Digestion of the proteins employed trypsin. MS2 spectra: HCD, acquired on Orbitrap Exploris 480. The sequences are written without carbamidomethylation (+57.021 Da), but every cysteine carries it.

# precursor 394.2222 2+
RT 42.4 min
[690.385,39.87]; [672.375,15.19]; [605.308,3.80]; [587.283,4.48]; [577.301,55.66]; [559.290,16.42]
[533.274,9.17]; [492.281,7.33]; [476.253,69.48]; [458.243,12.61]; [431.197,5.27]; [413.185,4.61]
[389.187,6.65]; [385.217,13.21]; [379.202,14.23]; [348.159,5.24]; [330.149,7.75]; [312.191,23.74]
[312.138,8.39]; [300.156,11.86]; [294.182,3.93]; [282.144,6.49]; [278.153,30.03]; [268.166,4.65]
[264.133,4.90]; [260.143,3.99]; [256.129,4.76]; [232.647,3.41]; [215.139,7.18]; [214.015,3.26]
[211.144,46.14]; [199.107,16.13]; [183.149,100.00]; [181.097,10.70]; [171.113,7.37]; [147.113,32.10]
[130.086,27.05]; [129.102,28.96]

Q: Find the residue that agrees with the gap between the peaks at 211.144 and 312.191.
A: Observed 101.047, residue mass 101.048, matched to threonine (T).

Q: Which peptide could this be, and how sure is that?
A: PLTPTMK, 0.99

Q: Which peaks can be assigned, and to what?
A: y1+ = 147.113 | y2+ = 278.153 | y3+ = 379.202 | y4+ = 476.253 | y5+ = 577.301 | y6+ = 690.385 | b2+ = 211.144 | b3+ = 312.191 | y1-H2O+ = 129.102 | y1-NH3+ = 130.086 | y2-H2O+ = 260.143 | y4-H2O+ = 458.243 | y5-H2O+ = 559.290 | y6-H2O+ = 672.375 | b3-H2O+ = 294.182 | b5-H2O+ = 492.281 | a2+ = 183.149 | p-H2O++ = 385.217 | internal TP-CO = 171.113 | internal TP-H2O = 181.097 | internal TP = 199.107 | internal LT = 215.139 | internal TPT-H2O = 282.144 | internal TPT = 300.156 | internal PTM-H2O = 312.138 | internal PTM = 330.149 | internal TPTM = 431.197

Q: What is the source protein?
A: Protein 4.1 homolog isoform X1 (LOC113494423, A0A7E5VJS5), residues 2058 to 2064.